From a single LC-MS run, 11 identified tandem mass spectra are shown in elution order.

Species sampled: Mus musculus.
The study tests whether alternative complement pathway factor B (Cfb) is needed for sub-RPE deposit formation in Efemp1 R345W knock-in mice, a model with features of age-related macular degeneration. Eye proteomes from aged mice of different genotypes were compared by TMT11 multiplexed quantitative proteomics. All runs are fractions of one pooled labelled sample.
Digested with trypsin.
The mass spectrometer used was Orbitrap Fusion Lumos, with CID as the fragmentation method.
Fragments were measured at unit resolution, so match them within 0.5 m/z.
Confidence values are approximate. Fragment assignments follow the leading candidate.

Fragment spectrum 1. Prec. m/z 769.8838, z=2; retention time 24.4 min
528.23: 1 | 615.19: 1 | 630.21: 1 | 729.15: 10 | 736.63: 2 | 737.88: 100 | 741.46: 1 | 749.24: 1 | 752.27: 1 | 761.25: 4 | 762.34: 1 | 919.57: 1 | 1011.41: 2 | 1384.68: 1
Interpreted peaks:
y4 528.23
b7 1011.41
Call: [+229.1629]-NANTFM[+15.9949]SPQQR [90%]
Calculated mass: 1537.7510 Da | From protein: Matrix Gla protein (Mgp, P19788) | Neutral mass: 1537.753 Da

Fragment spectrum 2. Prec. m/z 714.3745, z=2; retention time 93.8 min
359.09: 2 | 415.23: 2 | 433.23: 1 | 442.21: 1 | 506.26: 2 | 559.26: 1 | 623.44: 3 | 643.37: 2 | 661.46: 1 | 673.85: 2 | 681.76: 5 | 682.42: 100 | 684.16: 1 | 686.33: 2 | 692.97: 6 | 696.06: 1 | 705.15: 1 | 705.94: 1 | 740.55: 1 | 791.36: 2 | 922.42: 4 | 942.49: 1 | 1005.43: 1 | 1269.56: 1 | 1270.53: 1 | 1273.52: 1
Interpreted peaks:
y6 922.42
Call: [+229.1629]-EM[+15.9949]PNMFGK[+229.1629] [90%]
Calculated mass: 1426.7354 Da | From protein: EH domain-containing protein 4 (Ehd4, Q9EQP2) | Neutral mass: 1426.734 Da

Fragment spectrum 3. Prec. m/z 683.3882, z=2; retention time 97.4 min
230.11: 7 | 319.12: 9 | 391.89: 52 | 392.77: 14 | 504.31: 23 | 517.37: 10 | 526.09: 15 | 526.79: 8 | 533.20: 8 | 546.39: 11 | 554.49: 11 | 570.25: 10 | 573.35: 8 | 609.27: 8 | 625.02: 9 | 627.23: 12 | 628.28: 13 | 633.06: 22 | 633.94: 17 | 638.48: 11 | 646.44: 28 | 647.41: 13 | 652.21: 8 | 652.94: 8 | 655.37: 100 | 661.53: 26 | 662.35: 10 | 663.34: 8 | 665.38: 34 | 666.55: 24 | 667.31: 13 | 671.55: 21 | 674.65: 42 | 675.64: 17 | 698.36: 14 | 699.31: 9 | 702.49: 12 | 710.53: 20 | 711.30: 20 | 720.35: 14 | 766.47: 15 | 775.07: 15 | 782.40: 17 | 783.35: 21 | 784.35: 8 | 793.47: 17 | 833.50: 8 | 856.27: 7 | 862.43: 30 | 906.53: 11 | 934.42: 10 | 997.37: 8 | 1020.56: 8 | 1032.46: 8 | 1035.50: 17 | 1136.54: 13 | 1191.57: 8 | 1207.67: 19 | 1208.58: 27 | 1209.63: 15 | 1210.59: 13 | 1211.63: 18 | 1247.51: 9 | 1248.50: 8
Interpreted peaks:
b3 533.20
y5 573.35
b4-H2O 628.28
b4 646.44
b4 13C 647.41
precursor-H2O++ 674.65
y6 720.35
b5 793.47
y7 833.50
b6 906.53
y8 934.42
b7 1020.56
y9 1035.50
b9 1191.57
Call: [+229.1629]-TTTIFLNGNR [90%]
Calculated mass: 1364.7615 Da | Neutral mass: 1364.762 Da

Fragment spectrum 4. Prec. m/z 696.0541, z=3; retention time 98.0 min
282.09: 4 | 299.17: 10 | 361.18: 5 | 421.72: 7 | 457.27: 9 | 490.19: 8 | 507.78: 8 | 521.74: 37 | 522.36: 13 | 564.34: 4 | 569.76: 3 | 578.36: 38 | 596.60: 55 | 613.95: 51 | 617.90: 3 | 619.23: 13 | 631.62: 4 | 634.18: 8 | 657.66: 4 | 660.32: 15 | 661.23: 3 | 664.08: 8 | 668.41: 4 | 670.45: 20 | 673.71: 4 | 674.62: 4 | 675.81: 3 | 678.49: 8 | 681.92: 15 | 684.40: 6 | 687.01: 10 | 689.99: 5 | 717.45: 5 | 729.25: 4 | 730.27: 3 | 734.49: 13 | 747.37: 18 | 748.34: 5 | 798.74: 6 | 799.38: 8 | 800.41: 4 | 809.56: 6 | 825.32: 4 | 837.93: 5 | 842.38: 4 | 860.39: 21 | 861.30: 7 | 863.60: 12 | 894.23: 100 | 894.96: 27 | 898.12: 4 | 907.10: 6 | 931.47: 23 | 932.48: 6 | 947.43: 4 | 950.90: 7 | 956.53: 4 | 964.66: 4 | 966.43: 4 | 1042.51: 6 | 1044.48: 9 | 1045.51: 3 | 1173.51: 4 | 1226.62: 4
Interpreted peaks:
y3 361.18
b7++ or y8-H2O++ 457.27
y4 490.19
b8++ 521.74
b9++ 578.36
b10++ 613.95
y5 619.23
b11++ 670.45
y12++ 687.01
b12++ 734.49
y6 747.37
y6 13C 748.34
b13++ 799.38
y7 860.39
y7 13C 861.30
b14++ 863.60
b15++ 907.10
y8 931.47
y8 13C 932.48
b16++ 956.53
b8 1042.51
y9 1044.48
y9 13C 1045.51
y10 1173.51
b10 1226.62
Call: [+229.1629]-RLSGAQAELALQEESVR [99%]
Calculated mass: 2085.1381 Da | From protein: Rootletin (Crocc, Q8CJ40) | Neutral mass: 2085.140 Da

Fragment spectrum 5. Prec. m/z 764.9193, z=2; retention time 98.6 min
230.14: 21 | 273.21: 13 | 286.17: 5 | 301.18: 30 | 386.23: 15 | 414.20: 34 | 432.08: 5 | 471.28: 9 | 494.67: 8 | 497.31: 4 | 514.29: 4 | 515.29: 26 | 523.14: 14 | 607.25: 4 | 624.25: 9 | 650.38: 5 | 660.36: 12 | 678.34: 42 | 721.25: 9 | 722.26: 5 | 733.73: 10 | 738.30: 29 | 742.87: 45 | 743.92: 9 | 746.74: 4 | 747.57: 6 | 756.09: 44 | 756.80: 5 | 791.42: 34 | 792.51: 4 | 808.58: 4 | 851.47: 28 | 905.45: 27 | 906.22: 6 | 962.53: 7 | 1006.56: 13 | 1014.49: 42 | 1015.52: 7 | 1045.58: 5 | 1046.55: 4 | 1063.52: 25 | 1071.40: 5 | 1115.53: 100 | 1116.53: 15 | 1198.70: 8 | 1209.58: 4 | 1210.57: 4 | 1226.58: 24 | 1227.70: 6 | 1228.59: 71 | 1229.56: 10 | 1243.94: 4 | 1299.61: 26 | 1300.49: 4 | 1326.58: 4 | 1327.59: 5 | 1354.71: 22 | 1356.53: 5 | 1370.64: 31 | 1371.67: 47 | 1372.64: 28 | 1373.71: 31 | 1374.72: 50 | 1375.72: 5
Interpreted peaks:
a1 273.21
y2-NH3 286.17
b1 301.18
a2 386.23
b2 414.20
b3-H2O 497.31
b3 515.29
y4 523.14
y5-NH3 607.25
y5 624.25
a4 650.38
b4-H2O 660.36
b4 678.34
y6-NH3 721.25
y6 738.30
precursor-H2O++ 756.09
b5 791.42
b5 13C 792.51
y7 851.47
b6 905.45
b7 1006.56
y8 1014.49
y8 13C 1015.52
b8-H2O 1045.58
b8 1063.52
y9 1115.53
y9 13C 1116.53
b9-NH3 1209.58
y10-H2O 1210.57
b9 1226.58
b9 13C 1227.70
y10 1228.59
y10 13C 1229.56
a10 1326.58
b10 1354.71
Call: [+229.1629]-AITYLNTGYQR [99%]
Calculated mass: 1527.8248 Da | From protein: Alpha-2-macroglobulin-P (A2m, Q6GQT1) | Neutral mass: 1527.824 Da

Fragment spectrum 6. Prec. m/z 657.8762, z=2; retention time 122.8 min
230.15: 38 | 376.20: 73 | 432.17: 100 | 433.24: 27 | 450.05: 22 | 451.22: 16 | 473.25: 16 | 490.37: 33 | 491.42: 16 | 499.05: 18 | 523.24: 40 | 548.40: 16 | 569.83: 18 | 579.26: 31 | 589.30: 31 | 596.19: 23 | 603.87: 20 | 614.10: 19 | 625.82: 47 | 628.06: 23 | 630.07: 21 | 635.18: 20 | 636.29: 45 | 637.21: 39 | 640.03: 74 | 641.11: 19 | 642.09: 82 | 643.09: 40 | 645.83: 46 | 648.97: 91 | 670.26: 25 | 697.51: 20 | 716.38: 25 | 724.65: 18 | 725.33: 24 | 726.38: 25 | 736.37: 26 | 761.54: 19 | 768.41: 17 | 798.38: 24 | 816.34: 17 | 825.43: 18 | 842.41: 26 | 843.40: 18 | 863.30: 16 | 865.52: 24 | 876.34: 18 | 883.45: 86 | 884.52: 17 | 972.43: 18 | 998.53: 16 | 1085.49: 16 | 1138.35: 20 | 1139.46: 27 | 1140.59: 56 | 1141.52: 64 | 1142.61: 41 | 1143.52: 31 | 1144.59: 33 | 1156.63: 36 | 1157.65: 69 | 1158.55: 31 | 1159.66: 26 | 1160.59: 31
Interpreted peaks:
y1 376.20
b2 432.17
b2 13C 433.24
y2-NH3 473.25
y2 490.37
b3 579.26
y3 589.30
precursor-H2O++ 648.97
b4 726.38
y4 736.37
b5 825.43
y5 883.45
y5 13C 884.52
y6 998.53
Call: [+229.1629]-SDFFVNK[+229.1629] [99%]
Calculated mass: 1313.7385 Da | From protein: Probable E3 ubiquitin-protein ligase HERC4 (Herc4, Q6PAV2) | Neutral mass: 1313.738 Da

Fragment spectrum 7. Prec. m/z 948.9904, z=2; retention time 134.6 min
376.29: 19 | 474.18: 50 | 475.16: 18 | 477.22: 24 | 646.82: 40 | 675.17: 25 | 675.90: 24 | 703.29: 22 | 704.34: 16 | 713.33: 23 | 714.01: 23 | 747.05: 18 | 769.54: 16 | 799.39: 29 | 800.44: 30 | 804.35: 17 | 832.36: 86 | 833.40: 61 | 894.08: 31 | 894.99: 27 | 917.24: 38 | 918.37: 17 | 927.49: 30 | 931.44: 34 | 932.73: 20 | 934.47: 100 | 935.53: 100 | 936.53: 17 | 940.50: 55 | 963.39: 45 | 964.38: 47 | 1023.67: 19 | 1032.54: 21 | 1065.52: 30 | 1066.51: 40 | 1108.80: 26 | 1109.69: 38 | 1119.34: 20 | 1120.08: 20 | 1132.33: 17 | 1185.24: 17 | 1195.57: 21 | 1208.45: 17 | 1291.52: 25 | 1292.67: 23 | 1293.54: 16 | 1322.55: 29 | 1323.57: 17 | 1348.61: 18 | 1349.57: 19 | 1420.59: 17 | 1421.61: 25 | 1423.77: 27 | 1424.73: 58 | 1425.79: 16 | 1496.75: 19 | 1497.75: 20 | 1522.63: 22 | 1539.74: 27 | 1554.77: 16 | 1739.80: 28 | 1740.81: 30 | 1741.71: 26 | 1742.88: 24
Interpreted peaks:
y1 376.29
b2 474.18
b2 13C 475.16
y2 477.22
b4 703.29
a5 804.35
b5 832.36
y6 934.47
b6 963.39
y7 1065.52
y9 1322.55
y9 13C 1323.57
b10 1420.59
y10 1423.77
Call: [+229.1629]-EDTQEMPFNVTK[+229.1629] [99%]
Calculated mass: 1895.9705 Da | From protein: NK13 (Serpinb6b, O08804) | Neutral mass: 1895.966 Da

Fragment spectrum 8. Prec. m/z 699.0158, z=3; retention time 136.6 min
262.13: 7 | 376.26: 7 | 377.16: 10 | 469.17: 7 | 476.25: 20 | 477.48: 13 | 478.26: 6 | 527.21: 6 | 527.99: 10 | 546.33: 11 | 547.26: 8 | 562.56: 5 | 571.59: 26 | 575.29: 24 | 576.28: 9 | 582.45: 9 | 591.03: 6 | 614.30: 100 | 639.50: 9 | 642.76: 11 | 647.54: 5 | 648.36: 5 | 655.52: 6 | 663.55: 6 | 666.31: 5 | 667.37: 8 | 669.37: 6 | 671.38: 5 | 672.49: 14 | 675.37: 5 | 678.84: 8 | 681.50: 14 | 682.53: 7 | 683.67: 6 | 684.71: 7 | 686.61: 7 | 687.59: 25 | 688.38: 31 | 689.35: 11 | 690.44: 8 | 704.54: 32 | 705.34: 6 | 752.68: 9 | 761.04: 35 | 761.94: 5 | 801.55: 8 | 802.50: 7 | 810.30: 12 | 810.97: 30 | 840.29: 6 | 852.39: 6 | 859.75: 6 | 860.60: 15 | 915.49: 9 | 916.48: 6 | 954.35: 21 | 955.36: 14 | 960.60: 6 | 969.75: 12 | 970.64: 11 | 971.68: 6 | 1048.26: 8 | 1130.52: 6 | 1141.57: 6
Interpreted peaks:
y2 262.13
y3 377.16
y4 476.25
y10++ 571.59
y5 575.29
y5 13C 576.28
b3 669.37
y6-NH3 671.38
y6 688.38
y6 13C 689.35
b10++ 704.54
b11++ 761.04
y7 or b12-H2O++ 801.55
b12++ 810.30
b5 840.29
y8 915.49
y8 13C 916.48
b6 954.35
b6 13C 955.36
y10 1141.57
Call: [+229.1629]-YEM[+15.9949]GNNPENLLVVDSR [99%]
Calculated mass: 2094.0255 Da | Neutral mass: 2094.026 Da

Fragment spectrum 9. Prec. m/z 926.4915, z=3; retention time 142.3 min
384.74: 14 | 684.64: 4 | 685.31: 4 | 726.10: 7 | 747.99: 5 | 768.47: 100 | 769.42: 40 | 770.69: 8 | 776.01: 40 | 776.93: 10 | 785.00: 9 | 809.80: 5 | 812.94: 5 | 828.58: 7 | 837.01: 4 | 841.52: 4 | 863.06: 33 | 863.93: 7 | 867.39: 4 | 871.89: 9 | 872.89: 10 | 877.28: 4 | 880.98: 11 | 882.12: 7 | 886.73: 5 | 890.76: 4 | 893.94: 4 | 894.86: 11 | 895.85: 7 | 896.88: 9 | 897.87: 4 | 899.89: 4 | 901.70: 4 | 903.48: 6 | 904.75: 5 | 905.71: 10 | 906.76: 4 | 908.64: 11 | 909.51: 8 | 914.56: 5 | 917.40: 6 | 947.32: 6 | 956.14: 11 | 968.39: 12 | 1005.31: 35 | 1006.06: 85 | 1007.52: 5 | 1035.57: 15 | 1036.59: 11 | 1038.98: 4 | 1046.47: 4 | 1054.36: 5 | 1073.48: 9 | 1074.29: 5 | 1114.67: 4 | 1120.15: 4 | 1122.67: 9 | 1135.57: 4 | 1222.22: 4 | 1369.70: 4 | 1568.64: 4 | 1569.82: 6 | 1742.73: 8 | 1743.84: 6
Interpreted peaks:
y5++ 384.74
y5 768.47
y5 13C 769.42
b12-H2O++ 776.01
b12++ 785.00
b13++ 828.58
b14-H2O++ 863.06
b14++ 871.89
y16-H2O++ 908.64
b16++ 956.14
b17++ 1005.31
y8 1035.57
y8 13C 1036.59
b7 1073.48
b7 13C 1074.29
y9 1122.67
b12 1568.64
b14 1742.73
b14 13C 1743.84
Call: [+229.1629]-M[+15.9949]PDEPEEPVVTVSSPAVPPPTK[+229.1629] [90%]
Calculated mass: 2776.4610 Da | From protein: Bromodomain-containing protein 4 (Brd4, Q9ESU6) | Neutral mass: 2776.453 Da

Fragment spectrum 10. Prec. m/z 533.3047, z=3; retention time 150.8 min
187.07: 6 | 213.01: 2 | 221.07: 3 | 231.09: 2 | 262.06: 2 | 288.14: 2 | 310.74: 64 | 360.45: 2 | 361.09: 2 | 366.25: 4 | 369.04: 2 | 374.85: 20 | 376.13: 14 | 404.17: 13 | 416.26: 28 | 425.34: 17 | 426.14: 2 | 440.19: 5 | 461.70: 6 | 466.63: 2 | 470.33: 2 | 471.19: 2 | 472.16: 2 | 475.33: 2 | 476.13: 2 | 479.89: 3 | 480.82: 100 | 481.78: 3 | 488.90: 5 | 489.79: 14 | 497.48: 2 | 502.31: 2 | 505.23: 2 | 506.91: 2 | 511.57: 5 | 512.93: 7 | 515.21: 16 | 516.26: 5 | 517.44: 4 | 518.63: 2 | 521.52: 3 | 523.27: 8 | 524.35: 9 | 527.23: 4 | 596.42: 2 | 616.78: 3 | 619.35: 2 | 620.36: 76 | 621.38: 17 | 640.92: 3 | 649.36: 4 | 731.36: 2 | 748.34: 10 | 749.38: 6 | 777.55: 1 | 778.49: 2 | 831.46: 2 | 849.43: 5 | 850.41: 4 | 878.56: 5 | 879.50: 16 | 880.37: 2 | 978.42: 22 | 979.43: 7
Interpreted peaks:
y3++ 310.74
b5++ 374.85
y1 376.13
b6-H2O++ 416.26
b6++ 425.34
b7-H2O++ 480.82
b7++ 489.79
y2-H2O 505.23
y2 523.27
y3 620.36
y3 13C 621.38
b4 649.36
b5 748.34
b6 849.43
b7 978.42
b7 13C 979.43
Call: [+229.1629]-SFANVTEPFK[+229.1629] [99%]
Calculated mass: 1596.8917 Da | From protein: Protein-glucosylgalactosylhydroxylysine glucosidase (Pgghg, Q8BP56) | Neutral mass: 1596.892 Da

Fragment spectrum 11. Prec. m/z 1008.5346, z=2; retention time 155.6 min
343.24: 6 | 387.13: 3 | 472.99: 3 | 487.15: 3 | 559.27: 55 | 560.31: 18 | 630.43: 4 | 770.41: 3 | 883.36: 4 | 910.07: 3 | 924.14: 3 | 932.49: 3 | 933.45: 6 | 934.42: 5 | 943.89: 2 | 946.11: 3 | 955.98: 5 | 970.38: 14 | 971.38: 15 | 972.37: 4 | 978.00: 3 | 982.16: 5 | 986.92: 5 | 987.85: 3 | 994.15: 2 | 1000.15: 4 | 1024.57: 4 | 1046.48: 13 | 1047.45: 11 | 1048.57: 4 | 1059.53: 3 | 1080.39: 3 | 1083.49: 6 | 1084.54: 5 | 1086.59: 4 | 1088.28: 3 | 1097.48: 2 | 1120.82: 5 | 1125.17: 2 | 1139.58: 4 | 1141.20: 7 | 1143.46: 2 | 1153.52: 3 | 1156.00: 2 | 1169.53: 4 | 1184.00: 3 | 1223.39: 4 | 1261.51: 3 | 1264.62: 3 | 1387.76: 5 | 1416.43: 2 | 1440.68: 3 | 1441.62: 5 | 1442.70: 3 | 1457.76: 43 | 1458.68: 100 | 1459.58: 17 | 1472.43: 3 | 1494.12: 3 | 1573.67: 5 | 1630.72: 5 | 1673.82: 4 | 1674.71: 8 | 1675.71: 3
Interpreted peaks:
b1 343.24
y3 387.13
b3 559.27
b3 13C 560.31
y5 630.43
b5 770.41
b6 933.45
y8 970.38
b7 1046.48
b7 13C 1047.45
y9 1083.49
y9 13C 1084.54
b8 1143.46
y12-NH3 1440.68
y12 1457.76
y14 1673.82
Call: [+229.1629]-ITDPNYLPNEQDVLR [99%]
Calculated mass: 2015.0527 Da | From protein: Guanine nucleotide-binding protein G(t) subunit alpha-2 (Gnat2, P50149) | Neutral mass: 2015.055 Da